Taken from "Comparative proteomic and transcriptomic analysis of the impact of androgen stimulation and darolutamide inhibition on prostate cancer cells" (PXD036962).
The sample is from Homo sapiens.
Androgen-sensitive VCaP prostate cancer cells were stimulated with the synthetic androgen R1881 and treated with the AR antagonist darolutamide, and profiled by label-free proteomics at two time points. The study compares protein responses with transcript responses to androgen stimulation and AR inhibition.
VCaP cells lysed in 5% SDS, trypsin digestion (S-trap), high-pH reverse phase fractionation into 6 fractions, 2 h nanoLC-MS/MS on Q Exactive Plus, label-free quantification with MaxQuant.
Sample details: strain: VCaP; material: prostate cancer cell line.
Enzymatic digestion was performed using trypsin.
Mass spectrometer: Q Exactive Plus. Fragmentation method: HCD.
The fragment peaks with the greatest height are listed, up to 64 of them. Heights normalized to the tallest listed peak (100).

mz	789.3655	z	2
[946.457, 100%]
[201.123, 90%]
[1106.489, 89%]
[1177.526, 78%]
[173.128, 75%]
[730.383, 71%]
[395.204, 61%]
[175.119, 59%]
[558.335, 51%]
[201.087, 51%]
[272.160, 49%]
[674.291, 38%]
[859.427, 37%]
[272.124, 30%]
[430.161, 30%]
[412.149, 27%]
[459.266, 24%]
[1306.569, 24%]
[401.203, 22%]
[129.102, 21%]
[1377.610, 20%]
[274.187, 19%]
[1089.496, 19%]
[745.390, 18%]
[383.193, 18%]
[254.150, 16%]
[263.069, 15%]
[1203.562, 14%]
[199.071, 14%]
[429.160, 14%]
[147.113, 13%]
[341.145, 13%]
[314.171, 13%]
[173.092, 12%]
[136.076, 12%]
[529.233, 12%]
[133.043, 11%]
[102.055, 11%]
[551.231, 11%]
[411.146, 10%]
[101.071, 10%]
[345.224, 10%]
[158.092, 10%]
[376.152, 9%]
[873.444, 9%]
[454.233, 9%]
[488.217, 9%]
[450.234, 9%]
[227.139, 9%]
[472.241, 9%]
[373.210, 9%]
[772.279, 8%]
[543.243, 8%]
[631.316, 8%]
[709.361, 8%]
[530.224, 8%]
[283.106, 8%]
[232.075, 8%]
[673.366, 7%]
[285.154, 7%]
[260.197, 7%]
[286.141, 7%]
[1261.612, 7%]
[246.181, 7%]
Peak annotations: y1 +R 175.119 | y2 +V 274.187 | y3 +A 345.224 | y4 +N 459.266 | y5 +V 558.335 | y6 +D 673.366 | y7 +G 730.383 | y8 +E 859.427 | y9 +S 946.457 | y10 +C(+57.02) 1106.489 | y11 +A 1177.526 | y12 +E 1306.569 | y13 +A 1377.610 | b2 +SL 201.123 | b3 +A 272.160 | b4 +E 401.203 | b5 +A 472.241 | y1-NH3 158.092 | b3-H2O 254.150 | b4-H2O 383.193 | b5-H2O 454.233 | a2 173.128 | a4 373.210 | int(AE-CO) 173.092 | int(AE) 201.087 | int(AC(+57.02)) 232.075 | int(AEA) 272.124 | int(VNA) 285.154 | int(LAE) 314.171 | Imm-E 102.055 | Imm-C(cam) 133.043
Interpretation: SLAEAC(+57.02)SEGDVNAVR
Match probability: 99%
Calculated mass: 1576.7151 Da
Matched intensity: 69%
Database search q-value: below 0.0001
Protein match: Ankyrin repeat domain-containing protein 17 (ANKRD17, O75179)
Residues: 237-251
Organism: Homo sapiens
Precursor neutral mass: 1576.716 Da
Order taken from the database: S1-L2